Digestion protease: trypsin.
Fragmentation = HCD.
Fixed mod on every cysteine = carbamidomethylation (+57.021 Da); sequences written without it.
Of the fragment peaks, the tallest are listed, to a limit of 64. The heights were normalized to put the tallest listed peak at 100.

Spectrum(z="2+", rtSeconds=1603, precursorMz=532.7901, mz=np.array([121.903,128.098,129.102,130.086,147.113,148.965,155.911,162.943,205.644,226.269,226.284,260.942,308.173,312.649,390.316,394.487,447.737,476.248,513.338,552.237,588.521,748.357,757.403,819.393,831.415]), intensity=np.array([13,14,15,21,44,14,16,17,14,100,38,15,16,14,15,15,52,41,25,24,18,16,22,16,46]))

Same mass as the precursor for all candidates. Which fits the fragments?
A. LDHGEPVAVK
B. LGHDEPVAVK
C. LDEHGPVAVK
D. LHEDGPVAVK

LGHDEPVAVK (B). Compare the matched b and y ions: 6 for A, 9 for B, 6 for C and 6 for D.

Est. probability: 99%
Ion assignments:
| m/z | ion |
|---|---|
| 147.113 | y1 |
| 513.338 | y5 |
| 757.403 | y7 |
| 447.737 | y8++ |
| 476.248 | y9++ |
| 308.173 | b3 |
| 552.237 | b5 |
| 748.357 | b7 |
| 819.393 | b8 |
| 129.102 | y1-H2O |
| 130.086 | y1-NH3 |